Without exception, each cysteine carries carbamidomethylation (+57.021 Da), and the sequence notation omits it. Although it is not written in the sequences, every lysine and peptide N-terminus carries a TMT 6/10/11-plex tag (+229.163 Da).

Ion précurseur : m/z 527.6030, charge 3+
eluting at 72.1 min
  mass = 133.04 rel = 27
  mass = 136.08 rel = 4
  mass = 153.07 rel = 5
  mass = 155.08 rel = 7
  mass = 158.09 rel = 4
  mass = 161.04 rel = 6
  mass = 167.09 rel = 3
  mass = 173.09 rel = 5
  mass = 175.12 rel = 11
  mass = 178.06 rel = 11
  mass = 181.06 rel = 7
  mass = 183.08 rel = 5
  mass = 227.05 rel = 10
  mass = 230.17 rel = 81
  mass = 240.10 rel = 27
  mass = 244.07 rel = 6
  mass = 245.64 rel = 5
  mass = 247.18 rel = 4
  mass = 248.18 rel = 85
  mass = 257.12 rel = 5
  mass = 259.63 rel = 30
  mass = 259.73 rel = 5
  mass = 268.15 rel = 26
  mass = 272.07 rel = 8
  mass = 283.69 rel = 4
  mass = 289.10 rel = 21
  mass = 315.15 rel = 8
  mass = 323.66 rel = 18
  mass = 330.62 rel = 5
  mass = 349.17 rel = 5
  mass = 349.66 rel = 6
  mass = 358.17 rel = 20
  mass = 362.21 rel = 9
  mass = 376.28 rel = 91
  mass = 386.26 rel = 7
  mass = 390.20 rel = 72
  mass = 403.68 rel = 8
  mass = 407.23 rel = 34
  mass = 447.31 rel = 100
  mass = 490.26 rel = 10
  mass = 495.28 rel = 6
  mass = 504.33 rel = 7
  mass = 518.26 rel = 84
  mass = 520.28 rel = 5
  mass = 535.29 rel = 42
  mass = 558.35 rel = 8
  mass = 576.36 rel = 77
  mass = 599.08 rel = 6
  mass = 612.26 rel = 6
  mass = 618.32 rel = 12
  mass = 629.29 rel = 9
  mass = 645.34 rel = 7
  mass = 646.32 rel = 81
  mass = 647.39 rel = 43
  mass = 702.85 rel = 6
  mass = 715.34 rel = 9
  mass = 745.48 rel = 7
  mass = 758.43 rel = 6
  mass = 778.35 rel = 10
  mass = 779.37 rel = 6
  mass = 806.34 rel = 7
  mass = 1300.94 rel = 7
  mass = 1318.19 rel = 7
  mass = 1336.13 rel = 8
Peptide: CQQCQAEAK
Reliability: very high
Chemical formula: C58[13C]8H111N17[15N]2O21S2
Bond coverage: 8 of 8
Species: Homo sapiens
Neutral mass: 1579.787 Da
Residues the ladder does not order: none
Ions assigned:
mz,ion
133.04,immonium C(cam)
230.17,tag ion
257.12,int QQ
289.10,int QC
362.21,a1
376.28,y1
390.20,b1
447.31,y2
490.26,a2
518.26,b2
558.35,y3-H2O
576.36,y3
618.32,a3
629.29,b3-NH3
646.32,b3
647.39,y4
758.43,y5-NH3
778.35,a4
806.34,b4

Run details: Sample: Homo sapiens. Sample conditions: material: lung tissue; clinical group: never-smoker lung adenocarcinoma without EGFR or ALK alteration; extract: tryptic peptides, high-pH reversed-phase fraction, global proteome; fraction: 2. enzyme=trypsin. Acquired on Q Exactive with HCD.